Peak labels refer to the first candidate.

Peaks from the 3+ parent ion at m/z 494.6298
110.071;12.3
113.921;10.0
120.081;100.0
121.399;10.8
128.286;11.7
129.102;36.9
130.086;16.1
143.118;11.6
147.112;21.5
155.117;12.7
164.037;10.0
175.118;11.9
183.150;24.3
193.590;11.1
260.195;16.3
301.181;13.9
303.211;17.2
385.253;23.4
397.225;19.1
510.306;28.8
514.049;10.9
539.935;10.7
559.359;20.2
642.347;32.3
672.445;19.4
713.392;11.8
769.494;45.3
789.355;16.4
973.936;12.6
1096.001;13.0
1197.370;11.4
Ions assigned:
y1 147.112
y2 260.195
y4 559.359
y5 672.445
y6 769.494
y6 2+ 385.253
b6 642.347
b7 713.392
y1-H2O 129.102
y1-NH3 130.086
internal-PLW 397.225
internal-PLWL 510.306
Leading candidate: KELVDGAPLWLLK
Assignment confidence: near certain
Mods: none
Formula: C71H116N16O18
Mass error: +1.5 ppm
Protein match: F-box only protein 2 (FBXO2, Q9UK22)
Organism: Homo sapiens
Cleavage: one end was not made by the enzyme
Order taken from the database: K1-G6, W10-L11

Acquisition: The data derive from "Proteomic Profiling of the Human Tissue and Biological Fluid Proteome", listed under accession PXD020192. Species: Homo sapiens. Sample details: material: frontal cortex; clinical group: normal. The protease here was trypsin. The fragmentation method was HCD, and the measurements were made on Q Exactive HF.